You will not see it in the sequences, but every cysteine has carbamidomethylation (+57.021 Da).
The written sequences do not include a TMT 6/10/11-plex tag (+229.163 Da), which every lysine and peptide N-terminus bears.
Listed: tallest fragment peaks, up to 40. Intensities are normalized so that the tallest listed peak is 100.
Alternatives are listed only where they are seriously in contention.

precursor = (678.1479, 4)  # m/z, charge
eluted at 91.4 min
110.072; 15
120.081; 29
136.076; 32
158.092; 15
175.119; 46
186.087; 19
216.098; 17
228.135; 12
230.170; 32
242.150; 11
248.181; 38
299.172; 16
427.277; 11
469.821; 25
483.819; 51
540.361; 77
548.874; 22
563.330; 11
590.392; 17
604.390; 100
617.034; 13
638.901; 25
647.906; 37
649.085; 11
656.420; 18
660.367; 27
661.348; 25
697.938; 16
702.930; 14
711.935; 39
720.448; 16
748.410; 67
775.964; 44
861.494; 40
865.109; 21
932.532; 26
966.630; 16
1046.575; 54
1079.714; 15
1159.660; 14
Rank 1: LRIPSGILQSQQLNALANFLQR (99%)
Modifications: only the fixed ones
Molecular formula: C118[13C]4H206N35[15N]O33
Calculated mass: 2708.5653 Da
Precursor mass error: -1.0 ppm
Share of listed intensity explained: 74%
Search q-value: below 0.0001
Species: Synechococcus elongatus
Residues the ladder does not order: L1-G6, A17-N18, F19-Q21
Interpreted peaks: 604.390 = b9²⁺ | 540.361 = b8²⁺ | 748.410 = y6 | 1046.575 = y9 | 483.819 = b7²⁺ | 175.119 = y1 | 775.964 = b12²⁺ | 861.494 = y7 | 711.935 = b11²⁺ | 647.906 = b10²⁺ | 230.170 = tag ion | 120.081 = Imm-F | 932.532 = y8 | 638.901 = b10-H2O²⁺ | 186.087 = int. NA | 216.098 = int. QS | 299.172 = int. LNA | 966.630 = b7 | 158.092 = y1-NH3 | 1079.714 = b8 | 702.930 = b11-H2O²⁺ | 1159.660 = y10 | 228.135 = int. LN | 563.330 = y4 | 242.150 = int. LQ | 427.277 = b6²⁺

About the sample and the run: The sample was taken from Synechococcus elongatus PCC 7942 = FACHB-805. Digested with trypsin.